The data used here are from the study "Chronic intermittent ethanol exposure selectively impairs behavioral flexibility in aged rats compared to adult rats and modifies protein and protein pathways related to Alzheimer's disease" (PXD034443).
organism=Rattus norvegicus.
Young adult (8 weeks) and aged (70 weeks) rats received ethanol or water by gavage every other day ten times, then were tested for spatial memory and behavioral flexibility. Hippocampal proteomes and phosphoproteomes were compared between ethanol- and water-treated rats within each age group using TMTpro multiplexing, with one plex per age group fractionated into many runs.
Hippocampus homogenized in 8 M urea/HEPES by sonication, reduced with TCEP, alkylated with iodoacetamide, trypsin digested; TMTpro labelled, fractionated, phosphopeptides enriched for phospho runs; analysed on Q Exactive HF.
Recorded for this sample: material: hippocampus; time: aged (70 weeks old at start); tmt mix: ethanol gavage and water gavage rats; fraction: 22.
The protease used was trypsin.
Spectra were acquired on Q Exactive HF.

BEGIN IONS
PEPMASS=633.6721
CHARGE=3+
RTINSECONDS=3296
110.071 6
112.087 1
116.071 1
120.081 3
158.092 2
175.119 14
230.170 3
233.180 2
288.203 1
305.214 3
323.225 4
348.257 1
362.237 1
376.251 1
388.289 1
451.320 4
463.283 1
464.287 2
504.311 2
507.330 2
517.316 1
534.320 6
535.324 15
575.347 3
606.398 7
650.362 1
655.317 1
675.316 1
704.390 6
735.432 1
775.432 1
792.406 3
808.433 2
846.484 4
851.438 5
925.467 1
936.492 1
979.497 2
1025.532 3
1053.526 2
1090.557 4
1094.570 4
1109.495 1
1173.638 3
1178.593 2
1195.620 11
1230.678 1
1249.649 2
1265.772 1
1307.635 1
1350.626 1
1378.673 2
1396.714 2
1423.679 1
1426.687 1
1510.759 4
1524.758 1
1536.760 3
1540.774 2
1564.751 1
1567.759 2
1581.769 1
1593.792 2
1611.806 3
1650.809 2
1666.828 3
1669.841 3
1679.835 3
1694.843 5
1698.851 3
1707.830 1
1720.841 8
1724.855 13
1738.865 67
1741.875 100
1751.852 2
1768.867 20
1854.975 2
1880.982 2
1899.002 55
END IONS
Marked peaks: nothing assigned
Peptide: none found
Observed mass: 1897.994 Da